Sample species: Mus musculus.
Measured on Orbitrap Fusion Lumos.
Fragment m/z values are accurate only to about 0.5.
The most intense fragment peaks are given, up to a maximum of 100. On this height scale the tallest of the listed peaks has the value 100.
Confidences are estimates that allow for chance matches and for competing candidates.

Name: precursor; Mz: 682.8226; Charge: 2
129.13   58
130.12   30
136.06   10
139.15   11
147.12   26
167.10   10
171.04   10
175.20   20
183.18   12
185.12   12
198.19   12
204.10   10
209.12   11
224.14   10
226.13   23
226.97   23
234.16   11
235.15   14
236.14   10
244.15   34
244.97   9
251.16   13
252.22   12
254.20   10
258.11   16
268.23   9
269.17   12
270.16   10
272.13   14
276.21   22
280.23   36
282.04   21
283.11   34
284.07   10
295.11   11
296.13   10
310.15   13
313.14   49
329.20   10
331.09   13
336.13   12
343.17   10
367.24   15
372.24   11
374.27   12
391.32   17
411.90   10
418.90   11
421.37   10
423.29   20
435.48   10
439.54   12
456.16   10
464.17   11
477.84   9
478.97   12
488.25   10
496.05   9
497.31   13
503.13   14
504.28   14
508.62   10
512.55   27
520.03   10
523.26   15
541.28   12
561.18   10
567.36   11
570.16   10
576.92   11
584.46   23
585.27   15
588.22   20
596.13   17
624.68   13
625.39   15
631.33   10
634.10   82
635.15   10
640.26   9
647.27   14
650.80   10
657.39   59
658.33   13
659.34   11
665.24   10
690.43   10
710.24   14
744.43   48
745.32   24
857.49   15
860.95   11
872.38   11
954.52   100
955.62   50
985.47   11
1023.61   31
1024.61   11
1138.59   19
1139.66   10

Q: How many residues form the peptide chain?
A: 11 residues long.

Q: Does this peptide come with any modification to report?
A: Yes. On the peptide: phosphorylation on S3.

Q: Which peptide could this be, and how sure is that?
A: {"KDS(+79.97)PISPHFTR": "99%"}

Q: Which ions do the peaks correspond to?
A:
175.20  y1
226.13  b2-18
244.15  b2
276.21  y2
313.14  b3-98
329.20  y5^2
423.29  y3
477.84  y8^2
523.26  b5-98
634.10  parent-98^2
657.39  y5
658.33  y5+i
744.43  y6
745.32  y6+i
857.49  y7
954.52  y8
955.62  y8+i
1023.61  y9-98
1024.61  y9-98+i
1138.59  y10-98
1139.66  y10-98+i

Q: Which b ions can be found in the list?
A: b2.